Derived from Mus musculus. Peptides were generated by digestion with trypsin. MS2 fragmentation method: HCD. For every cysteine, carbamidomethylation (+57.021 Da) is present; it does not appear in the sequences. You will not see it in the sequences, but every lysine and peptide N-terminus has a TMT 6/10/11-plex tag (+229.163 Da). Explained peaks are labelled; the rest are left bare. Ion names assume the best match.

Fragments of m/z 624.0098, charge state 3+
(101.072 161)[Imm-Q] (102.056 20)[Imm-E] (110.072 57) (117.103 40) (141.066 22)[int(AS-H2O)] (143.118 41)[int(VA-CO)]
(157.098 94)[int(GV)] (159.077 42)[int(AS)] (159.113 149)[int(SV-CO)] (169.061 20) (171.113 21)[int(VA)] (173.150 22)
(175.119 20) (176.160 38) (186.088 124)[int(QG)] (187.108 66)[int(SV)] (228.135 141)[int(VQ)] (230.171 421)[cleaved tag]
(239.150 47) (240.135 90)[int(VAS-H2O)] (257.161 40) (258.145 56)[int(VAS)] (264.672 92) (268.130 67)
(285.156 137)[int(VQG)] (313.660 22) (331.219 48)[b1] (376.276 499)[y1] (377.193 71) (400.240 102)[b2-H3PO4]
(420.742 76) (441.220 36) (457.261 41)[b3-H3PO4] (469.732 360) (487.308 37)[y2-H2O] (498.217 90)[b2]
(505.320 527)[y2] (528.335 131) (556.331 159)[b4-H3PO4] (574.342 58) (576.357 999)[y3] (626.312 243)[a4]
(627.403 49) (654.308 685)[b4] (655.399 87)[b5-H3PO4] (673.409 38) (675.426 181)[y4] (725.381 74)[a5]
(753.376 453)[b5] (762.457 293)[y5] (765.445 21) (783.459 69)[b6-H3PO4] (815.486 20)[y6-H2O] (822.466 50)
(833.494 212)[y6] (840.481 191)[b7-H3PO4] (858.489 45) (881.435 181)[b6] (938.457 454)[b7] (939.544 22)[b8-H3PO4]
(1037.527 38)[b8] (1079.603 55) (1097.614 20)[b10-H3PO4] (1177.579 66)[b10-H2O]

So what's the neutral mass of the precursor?
By the relation M = (m/z − 1.00728) × 3, M is 1869.008 Da.

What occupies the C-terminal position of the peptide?
Lysine (K).

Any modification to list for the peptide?
Affirmative: phosphorylation on S2.

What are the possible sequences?
TS(ph)GVVQGVASVAEK
Match confidence: almost certain, 98%

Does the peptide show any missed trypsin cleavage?
None were missed.

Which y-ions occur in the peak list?
y1, y2, y3, y4, y5 and y6.

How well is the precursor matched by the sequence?
Theoretical m/z = 624.0078, thus error = +3.3 ppm.

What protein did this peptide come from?
Beta-synuclein (Sncb, Q91ZZ3), residues 44 to 57.